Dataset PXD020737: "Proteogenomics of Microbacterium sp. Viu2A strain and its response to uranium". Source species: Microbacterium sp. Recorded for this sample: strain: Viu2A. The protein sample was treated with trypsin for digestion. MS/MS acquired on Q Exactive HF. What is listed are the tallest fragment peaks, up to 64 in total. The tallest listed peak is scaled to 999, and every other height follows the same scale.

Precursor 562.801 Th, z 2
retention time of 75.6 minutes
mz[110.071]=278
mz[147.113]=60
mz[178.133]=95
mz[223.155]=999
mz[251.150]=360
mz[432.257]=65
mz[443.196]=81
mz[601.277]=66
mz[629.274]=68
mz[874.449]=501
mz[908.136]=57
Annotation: 223.155 [a2] | 874.449 [y7] | 251.150 [b2] | 110.071 [immonium H] | 443.196 [internal PVMD] | 629.274 [internal PVMDW] | 432.257 [y3] | 147.113 [y1]
Proposed peptides:
* HIPVMDWVK | 90%
Mods: none
Elemental formula: C53H81N13O12S
Bond coverage: 3 of 8
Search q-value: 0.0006
Precursor neutral mass: 1123.587 Da
Residues the ladder does not order: H1-I2, P3-D6, W7-V8